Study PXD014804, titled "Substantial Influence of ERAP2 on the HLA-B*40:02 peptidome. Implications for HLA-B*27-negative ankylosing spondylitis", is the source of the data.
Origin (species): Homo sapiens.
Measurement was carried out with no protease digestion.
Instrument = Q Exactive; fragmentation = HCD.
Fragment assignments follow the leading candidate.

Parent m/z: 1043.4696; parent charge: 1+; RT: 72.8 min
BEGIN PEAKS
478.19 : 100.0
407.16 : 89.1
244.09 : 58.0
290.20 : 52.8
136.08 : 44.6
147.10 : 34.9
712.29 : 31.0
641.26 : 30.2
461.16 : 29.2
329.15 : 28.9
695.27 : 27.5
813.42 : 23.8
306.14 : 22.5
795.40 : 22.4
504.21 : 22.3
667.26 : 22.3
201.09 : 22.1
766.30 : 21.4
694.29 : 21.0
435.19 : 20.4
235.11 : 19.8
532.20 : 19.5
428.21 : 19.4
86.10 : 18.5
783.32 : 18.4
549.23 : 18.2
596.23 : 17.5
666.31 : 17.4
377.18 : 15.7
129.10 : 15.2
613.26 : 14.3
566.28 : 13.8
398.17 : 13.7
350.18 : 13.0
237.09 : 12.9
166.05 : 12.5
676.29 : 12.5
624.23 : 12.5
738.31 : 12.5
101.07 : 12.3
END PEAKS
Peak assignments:
ion	m/z
y5	566.28
b2 +NE	244.09
b3 +Y	407.16
b4 +A	478.19
b5 +Y	641.26
b6 +A	712.29
b7 +A	783.32
b4-NH3	461.16
b5-NH3	624.23
b6-NH3	695.27
b7-NH3	766.30
a5	613.26
internal AE	201.09
internal YA	235.11
internal AYA	306.14
internal AYAA	377.18
internal YAY	398.17
internal YAAE	435.19
L/I immonium	86.10
Y immonium	136.08
Suggested sequence: NEYAYAAEL, probability 99%
Modifications: none; Formula: C47H66N10O17; Mass error: +1.5 ppm; Bond coverage: 6 of 8; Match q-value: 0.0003; Source protein: Insulin-degrading enzyme (IDE, P14735); Location: 605-613; Taxon: Homo sapiens; Order taken from the database: N1-E2, E8-L9